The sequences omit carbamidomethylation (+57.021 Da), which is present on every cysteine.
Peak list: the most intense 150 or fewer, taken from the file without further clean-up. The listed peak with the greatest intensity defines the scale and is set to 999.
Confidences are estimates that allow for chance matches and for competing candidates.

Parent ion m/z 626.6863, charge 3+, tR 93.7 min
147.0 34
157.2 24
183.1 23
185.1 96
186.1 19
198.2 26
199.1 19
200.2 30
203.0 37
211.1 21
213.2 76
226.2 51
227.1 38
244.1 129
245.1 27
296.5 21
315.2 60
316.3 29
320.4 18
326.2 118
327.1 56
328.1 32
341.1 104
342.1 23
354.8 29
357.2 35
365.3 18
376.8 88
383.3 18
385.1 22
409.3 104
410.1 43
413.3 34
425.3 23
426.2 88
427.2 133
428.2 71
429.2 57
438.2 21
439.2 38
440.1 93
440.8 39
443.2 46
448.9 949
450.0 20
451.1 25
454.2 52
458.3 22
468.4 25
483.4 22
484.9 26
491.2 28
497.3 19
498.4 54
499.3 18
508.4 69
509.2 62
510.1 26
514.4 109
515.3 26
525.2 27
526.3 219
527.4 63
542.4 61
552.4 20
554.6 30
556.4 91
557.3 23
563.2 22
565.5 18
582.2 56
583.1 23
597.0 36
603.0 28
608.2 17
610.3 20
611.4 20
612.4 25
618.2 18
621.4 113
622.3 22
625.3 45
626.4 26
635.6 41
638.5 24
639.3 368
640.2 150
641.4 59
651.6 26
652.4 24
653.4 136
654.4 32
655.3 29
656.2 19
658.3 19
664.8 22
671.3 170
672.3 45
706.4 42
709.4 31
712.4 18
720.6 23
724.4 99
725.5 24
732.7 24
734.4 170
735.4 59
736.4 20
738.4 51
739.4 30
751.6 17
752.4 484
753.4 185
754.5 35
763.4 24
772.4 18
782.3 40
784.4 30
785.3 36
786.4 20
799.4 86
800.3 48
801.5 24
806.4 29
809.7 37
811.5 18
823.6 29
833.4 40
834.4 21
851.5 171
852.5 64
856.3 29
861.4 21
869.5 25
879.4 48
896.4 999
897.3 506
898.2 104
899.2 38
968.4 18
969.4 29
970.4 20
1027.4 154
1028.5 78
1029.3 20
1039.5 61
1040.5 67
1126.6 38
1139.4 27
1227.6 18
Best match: PLDTVLLVMPQDIQAPK
Estimated probability: 99%
Not ruled out: none found
Elemental formula: C85H144N20O25S; Precursor mass error: +2.0 ppm; Explained intensity: 63%; Bond coverage: 15 of 16; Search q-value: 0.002; Organism: Filifactor alocis; Precursor neutral mass: 1877.037 Da; Order not fixed by the main ion series: P1-L2
Fragment assignments:
y1: 147.0
y2: 244.1
y3: 315.2
y4: 443.2
y5: 556.4
y6: 671.3
y7: 799.4
y8: 896.4
y8++: 448.9
y9: 1027.4
y9++: 514.4
y10: 1126.6
b2: 211.1
b3: 326.2
b4: 427.2
b5: 526.3
b6: 639.3
b7: 752.4
b7++: 376.8
b8: 851.5
b4-H2O: 409.3
b6-H2O: 621.4
b7-H2O: 734.4
a7: 724.4
b8++ or y4-NH3: 426.2
y8-NH3++ or y8-H2O++: 440.1
b5 iso1: 527.4
y5 iso1: 557.3
b6-H2O iso1: 622.3
b6 iso1: 640.2
y6 iso1: 672.3
b7-H2O iso1: 735.4
b7 iso1: 753.4
y7 iso1: 800.3
b8 iso1: 852.5
y8 iso1: 897.3
y9 iso1: 1028.5

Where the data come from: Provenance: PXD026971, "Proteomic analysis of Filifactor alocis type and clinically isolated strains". The material is from Filifactor alocis. Digestion enzyme: trypsin. Instrument and fragmentation method: Orbitrap Fusion, HCD. Fragment masses are of low resolution, good to about 0.5 m/z.